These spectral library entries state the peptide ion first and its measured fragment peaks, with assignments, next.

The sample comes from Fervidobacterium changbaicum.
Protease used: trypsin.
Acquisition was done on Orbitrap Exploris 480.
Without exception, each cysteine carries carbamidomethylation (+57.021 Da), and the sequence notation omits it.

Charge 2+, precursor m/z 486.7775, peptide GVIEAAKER
120.081 49
129.102 999 a2
130.086 46
136.076 346
143.118 30
147.113 146
157.096 249 b2
158.093 49 y1-17
166.062 46
175.119 825 y1
181.109 78
182.082 28
185.165 59 VI-28 internal
192.076 51
200.141 54 AK internal
209.103 370
213.160 65 VI internal
215.139 159 IE-28 internal
225.159 44
226.085 27
226.541 194
226.572 69
228.134 101
229.154 148
232.140 24
243.134 180 IE internal
249.159 59
254.762 27
257.161 83
260.198 51
270.182 130 b3
271.177 35 AAK internal
283.145 79
284.149 124
286.139 32
287.669 89 y5^2
304.163 39 y2
305.162 56
306.163 80
312.140 75
322.186 35
323.186 42
343.186 147 y6-18^2
343.692 28
352.188 96 y6^2
371.228 32
372.165 61
390.723 35
400.226 44
408.732 275 y7^2
416.156 46
432.257 86 y3
434.996 30
444.151 34
449.560 42
449.896 41
451.214 49
469.228 131
469.308 29
477.762 37
503.293 216 y4
525.233 38
531.272 54
574.330 720 y5
578.280 30
585.784 42
594.296 51
598.795 56
599.284 31
607.802 39
652.327 51
659.361 37
685.361 99 y6-18
703.372 906 y6
718.500 32
731.365 32
799.442 34
816.455 535 y7
849.475 35
932.906 26
ID confidence: almost certain

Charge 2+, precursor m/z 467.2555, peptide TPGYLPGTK
120.081 771
127.050 46
127.087 92
129.102 999 y1-18
129.113 81
130.066 148
130.087 292 y1-17
132.081 114
133.061 48
136.076 372 Imm-Y
147.076 47
147.113 495 y1
153.102 75
155.082 177
159.092 446
170.060 368
171.113 342 a2
173.129 81
175.086 48
175.119 185
179.048 58
181.097 63 b2-18
183.112 72
183.150 51
186.126 74
187.088 80
193.097 78
197.129 53
199.108 121 b2
200.139 306
201.123 101
215.137 56
216.104 51
226.547 650
228.135 161 a3
229.116 55
233.166 90
241.134 198
243.145 67
248.163 64 y2
256.129 100 b3
258.160 211 y5^2
269.127 50
275.208 69
305.183 54 y3
318.145 132 PGY internal
354.210 155
356.230 47
363.187 191
384.227 71 y4-18
402.234 606 y4
411.724 124
416.733 752 y8^2
431.228 57 PGYL internal
449.109 57
458.251 79 parent-18^2
458.760 62
464.288 149
515.321 139 y5
531.278 50
563.249 51
592.376 73
647.338 295
658.326 55
676.329 164
678.385 85 y6
679.363 58
707.411 191
735.406 593 y7
746.402 194
761.417 66
822.441 493
832.461 79 y8
ID confidence: almost certain

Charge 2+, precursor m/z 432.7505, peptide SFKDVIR
120.081 364 Imm-F
129.102 719
130.086 20
136.076 27
144.082 11
147.113 27
157.108 19 y1-18
158.093 25 y1-17
162.091 62
171.149 11
175.119 252 y1
175.138 17
185.164 17 VI-28 internal
195.077 12
198.124 13
207.113 999 a2
208.954 14
210.950 23
213.160 18 VI internal
215.102 14 DV internal
226.119 19
226.530 15
226.561 94
227.100 11
230.113 12
233.165 36
235.108 73 b2
244.129 28 KD internal
258.123 11
261.638 11
271.177 37 y2-17
272.173 12
276.171 34 FK internal
288.204 40 y2
292.176 19
306.166 13
307.187 160 y5-17^2
315.700 222 y5^2
319.138 28
320.172 52
340.631 12
343.198 17 KDV internal
361.025 12
362.026 13
363.025 20
387.271 265 y3
389.234 123 y6^2
394.228 14
404.227 97
405.265 218
406.224 15
456.279 13 KDVI internal
460.232 12
474.270 17
478.229 40 b4
485.271 27 y4-17
490.265 13 FKDV internal
502.298 756 y4
512.279 13
565.262 11
577.298 12 b5
580.310 24
611.324 14
613.369 49 y5-17
630.393 693 y5
649.295 18
677.290 45
712.361 10
777.462 29 y6
809.420 75
ID confidence: almost certain